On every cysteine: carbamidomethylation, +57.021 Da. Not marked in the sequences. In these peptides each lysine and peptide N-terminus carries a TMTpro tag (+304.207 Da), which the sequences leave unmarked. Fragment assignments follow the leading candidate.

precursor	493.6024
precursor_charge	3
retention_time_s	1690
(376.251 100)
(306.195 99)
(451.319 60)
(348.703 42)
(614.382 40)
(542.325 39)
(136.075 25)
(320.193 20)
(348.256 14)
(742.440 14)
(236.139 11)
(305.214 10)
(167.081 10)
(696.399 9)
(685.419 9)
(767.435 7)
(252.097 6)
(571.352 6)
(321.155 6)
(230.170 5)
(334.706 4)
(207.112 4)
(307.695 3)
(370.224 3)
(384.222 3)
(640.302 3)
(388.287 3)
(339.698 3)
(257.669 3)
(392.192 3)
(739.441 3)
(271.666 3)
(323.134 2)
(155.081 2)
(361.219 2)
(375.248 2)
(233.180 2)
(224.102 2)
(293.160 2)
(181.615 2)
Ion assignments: y(1) 451.32, y(2) 614.38, y(2)(2+) 307.70, y(3) 685.42, y(4) 742.44, b(1) 376.25, b(3) 640.30, b(3)-H3PO4 542.33, b(5)-H3PO4 696.40, b(6)-H3PO4 767.44, a(1) 348.26, PG internal 155.08, Y immonium 136.08, cleaved tag 305.21
ID: APS[Phospho]PGAYK (0.99)
Mods: phosphorylation on S3 | Calculated mass: 1477.7827 Da | Bonds covered: 6 of 7 | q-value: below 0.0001 | Source protein: Atrophin-1 (ATN1, P54259) | Location: 643-650

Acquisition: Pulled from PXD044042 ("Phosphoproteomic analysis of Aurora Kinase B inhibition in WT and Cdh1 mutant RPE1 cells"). Sampled organism(s): Homo sapiens. Urea lysis, reduction/alkylation, LysC/trypsin digestion, TMT16 labelling, pooling, Fe-NTA phosphopeptide enrichment, StageTip desalting; hrMS2 on Orbitrap Eclipse (flow-through fractionated by basic reverse phase for RTS-SPS-MS3). Digestion enzyme: trypsin. Fragment spectra were generated by HCD and measured on Orbitrap Eclipse.